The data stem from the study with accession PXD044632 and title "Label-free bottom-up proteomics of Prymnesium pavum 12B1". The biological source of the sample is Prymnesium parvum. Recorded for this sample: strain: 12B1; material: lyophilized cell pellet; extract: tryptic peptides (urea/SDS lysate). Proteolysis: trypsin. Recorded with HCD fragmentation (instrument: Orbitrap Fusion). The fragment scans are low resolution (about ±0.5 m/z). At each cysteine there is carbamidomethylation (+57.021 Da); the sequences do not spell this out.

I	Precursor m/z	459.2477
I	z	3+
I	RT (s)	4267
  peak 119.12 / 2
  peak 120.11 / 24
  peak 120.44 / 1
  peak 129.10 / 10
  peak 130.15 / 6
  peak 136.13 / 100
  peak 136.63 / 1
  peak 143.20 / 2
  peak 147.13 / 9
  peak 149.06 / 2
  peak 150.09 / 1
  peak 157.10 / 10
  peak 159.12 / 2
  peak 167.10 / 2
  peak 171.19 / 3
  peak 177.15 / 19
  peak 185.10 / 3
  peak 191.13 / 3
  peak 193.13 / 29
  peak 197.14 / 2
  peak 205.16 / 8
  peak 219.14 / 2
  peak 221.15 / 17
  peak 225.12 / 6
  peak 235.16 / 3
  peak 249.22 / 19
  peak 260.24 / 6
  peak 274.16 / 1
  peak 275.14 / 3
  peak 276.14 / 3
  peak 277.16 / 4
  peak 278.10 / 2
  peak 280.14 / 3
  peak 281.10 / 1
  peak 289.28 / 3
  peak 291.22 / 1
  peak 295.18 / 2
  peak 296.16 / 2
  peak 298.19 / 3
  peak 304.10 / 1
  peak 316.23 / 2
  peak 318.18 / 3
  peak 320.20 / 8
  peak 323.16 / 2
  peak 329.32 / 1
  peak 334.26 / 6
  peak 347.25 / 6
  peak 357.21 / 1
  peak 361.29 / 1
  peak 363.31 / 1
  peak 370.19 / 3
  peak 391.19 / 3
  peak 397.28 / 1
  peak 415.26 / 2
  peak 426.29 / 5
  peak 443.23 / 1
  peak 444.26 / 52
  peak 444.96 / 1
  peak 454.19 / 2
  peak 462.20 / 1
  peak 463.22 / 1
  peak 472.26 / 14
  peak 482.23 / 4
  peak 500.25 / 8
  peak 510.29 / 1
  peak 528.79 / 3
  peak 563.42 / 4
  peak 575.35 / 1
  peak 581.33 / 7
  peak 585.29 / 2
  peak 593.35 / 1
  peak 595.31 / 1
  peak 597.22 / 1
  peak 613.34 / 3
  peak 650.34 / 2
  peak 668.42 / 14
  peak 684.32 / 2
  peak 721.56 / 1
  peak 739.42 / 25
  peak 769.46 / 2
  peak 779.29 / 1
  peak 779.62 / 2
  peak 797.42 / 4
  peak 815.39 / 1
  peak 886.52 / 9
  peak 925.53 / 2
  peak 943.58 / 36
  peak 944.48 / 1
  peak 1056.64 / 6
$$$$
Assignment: VGYLGFASHPSLK
Posterior probability: 0.99
PTMs: none; Bonds covered: 11 of 12; Protein's organism: Prymnesium parvum; Order taken from the database: V1-G2
Ion assignments: 136.13 -> immonium Y, 444.26 -> y_4, 943.58 -> y_9, 739.42 -> y_7, 120.11 -> immonium F, 668.42 -> y_6, 472.26 -> y_9^2 or b_5-H2O, 129.10 -> a_2 or y_1-H2O, 157.10 -> b_2, 147.13 -> y_1, 886.52 -> y_8, 320.20 -> b_3, 581.33 -> y_5, 347.25 -> y_3, 260.24 -> y_2, 1056.64 -> y_10, 563.42 -> y_5-H2O, 370.19 -> y_7^2, 528.79 -> y_10^2, 944.48 -> y_9 iso1